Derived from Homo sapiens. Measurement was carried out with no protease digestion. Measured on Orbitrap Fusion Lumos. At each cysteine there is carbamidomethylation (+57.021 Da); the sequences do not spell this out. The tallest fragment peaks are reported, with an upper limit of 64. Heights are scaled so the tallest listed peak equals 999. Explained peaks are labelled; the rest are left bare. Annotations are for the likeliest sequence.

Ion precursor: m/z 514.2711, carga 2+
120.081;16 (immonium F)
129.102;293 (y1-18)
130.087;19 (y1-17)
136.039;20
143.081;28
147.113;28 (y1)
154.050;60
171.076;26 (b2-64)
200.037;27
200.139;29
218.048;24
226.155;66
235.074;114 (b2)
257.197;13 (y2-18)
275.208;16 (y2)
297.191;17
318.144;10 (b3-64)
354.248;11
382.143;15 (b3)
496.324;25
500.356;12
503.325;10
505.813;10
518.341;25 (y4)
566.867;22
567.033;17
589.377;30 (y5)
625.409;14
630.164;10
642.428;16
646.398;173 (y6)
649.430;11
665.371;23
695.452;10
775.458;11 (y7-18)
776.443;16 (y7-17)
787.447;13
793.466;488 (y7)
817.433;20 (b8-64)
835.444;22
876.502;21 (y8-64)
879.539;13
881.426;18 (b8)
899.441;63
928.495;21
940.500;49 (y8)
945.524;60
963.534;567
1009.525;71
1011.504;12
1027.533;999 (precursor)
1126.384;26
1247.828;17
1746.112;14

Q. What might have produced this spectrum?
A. SM[+15.9949]FGASRKK
How sure: very strong, 99%
Not ruled out: none in contention

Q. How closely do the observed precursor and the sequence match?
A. With a calculated m/z of 514.2713, the error comes to -0.4 ppm.

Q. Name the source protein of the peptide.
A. CCR4-NOT transcription complex subunit 2 (CNOT2, Q9NZN8), residues 20 to 28.

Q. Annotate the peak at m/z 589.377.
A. m/z 589.377, ion y5, the last 5 residues (ASRKK), charge 1+.